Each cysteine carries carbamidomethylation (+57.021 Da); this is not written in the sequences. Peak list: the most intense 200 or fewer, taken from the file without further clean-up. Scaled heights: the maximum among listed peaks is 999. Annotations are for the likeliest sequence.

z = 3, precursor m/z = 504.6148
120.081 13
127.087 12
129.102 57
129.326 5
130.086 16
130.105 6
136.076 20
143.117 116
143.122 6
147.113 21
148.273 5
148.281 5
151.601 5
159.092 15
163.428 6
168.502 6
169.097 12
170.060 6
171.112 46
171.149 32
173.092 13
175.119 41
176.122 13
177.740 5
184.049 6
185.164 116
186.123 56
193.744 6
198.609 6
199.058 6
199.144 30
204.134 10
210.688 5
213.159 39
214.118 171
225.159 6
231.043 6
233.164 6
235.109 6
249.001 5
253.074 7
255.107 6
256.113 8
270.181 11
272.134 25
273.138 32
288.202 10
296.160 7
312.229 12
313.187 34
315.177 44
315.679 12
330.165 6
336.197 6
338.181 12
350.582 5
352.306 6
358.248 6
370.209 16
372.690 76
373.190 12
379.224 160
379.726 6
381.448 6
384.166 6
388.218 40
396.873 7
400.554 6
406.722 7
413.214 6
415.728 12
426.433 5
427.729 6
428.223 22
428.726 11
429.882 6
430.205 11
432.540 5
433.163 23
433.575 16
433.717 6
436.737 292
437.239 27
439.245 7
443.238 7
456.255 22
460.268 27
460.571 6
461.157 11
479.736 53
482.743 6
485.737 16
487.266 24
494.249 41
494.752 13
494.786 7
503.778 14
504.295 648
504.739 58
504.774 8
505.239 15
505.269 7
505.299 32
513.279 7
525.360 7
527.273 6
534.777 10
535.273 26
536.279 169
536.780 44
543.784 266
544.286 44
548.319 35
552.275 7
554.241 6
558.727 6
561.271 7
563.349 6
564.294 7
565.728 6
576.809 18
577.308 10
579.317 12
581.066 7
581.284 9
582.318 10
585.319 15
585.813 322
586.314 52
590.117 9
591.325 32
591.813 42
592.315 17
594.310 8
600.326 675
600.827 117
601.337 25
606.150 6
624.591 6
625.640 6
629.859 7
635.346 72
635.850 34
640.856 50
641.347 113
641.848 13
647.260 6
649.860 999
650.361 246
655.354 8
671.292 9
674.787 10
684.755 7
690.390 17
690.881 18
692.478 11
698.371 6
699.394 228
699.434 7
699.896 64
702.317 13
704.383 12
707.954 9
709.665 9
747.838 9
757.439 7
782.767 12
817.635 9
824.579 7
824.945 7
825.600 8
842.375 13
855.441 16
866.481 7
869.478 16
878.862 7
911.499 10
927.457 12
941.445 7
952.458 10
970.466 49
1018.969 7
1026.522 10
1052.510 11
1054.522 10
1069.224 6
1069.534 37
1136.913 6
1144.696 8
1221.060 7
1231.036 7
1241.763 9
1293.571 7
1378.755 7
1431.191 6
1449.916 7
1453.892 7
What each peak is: y1 +K 147.11, y2 +G 204.13, y4 +PS 388.22, y6 +GR 601.34, y7 +R 757.44, y7^2+ 379.22, y8^2+ +D 436.74, y9^2+ +D 494.25, y10^2+ +V 543.78, y11^2+ +I 600.33, y11^3+ 400.55, y12^2+ +V 649.86, y12^3+ 433.58, y13^2+ +V 699.39, b2 +(+43.01)-AV 214.12, b3 +V 313.19, b8 911.50, b8^2+ 456.26, y1-H2O 129.10, y1-NH3 130.09, y4-H2O 370.21, y8-NH3 855.44, y8-H2O^2+ 427.73, y8-NH3^2+ 428.22, y9-NH3 970.47, y9-NH3^2+ 485.74, y10-NH3 1069.53, y10-H2O^2+ 534.78, y10-NH3^2+ 535.27, y11-H2O^2+ 591.33, y11-NH3^2+ 591.81, y12-H2O^2+ 640.86, y12-NH3^2+ 641.35, y13-H2O^2+ 690.39, y13-NH3^2+ 690.88, a2 186.12, int VV-CO 171.15, int VI-CO 185.16, int VV 199.14, int VI 213.16, int DR 272.13, int VVI 312.23, y1-H2O iso1 130.11, y7^2+ iso1 379.73, y8-NH3^2+ iso1 428.73, y8^2+ iso1 437.24, y9^2+ iso1 494.75, y10^2+ iso1 544.29, y11-NH3^2+ iso1 592.32, y11^2+ iso1 600.83, y12-NH3^2+ iso1 641.85, y12^2+ iso1 650.36, y13^2+ iso1 699.90
Peptide matches:
* (+43.01)-AVVIVDDRGRPSGK | very high, 99%
PTMs: carbamylation on the N-terminus
Elemental formula: C63H110N22O21
Neutral mass: 1510.823 Da
Residues whose order the peaks leave open: G9-R10, P11-S12

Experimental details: The sample was obtained from Homo sapiens. The sample: clinical group: histologically normal; time: fetal; material: testis; extract: basic reversed-phase peptide fractionation; method: basic reversed-phase fractionation, LTQ Orbitrap Elite; fraction: 25. The digest was prepared with trypsin. Note that fragmentation was by HCD.